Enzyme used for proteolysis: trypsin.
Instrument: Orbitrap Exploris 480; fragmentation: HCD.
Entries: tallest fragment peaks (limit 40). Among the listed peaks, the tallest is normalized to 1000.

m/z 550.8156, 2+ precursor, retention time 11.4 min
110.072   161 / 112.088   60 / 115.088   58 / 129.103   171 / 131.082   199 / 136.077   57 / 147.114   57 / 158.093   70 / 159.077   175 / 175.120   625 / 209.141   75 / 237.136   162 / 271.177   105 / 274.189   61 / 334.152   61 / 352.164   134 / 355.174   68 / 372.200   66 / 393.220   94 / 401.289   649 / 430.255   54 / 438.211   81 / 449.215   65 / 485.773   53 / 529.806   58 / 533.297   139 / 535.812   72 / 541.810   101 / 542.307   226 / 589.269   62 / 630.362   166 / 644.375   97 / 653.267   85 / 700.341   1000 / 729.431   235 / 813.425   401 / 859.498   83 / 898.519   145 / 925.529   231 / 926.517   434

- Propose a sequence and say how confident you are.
  * SAGRVNDLIR: 99%

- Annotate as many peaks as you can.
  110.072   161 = ? / 112.088   60 = immonium R-NH3 / 115.088   58 = ? / 129.103   171 = ? / 131.082   199 = a(2) / 136.077   57 = ? / 147.114   57 = ? / 158.093   70 = y(1)-NH3 / 159.077   175 = b(2) / 175.120   625 = y(1) / 209.141   75 = ? / 237.136   162 = ? / 271.177   105 = y(2)-NH3 / 274.189   61 = ? / 334.152   61 = ? / 352.164   134 = ? / 355.174   68 = b(4)-NH3 / 372.200   66 = b(4) / 393.220   94 = ? / 401.289   649 = y(3) / 430.255   54 = ? / 438.211   81 = ? / 449.215   65 = ? / 485.773   53 = ? / 529.806   58 = ? / 533.297   139 = ? / 535.812   72 = ? / 541.810   101 = prec-H2O²⁺ / 542.307   226 = prec-NH3²⁺ / 589.269   62 = ? / 630.362   166 = y(5) / 644.375   97 = ? / 653.267   85 = ? / 700.341   1000 = b(7) / 729.431   235 = y(6) / 813.425   401 = b(8) / 859.498   83 = ? / 898.519   145 = a(9) / 925.529   231 = y(8)-NH3 / 926.517   434 = b(9)

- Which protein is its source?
  CobQ/CobB/MinD/ParA nucleotide binding domain protein (DEACI_0223, A0A8S0X144), residues 165 to 174.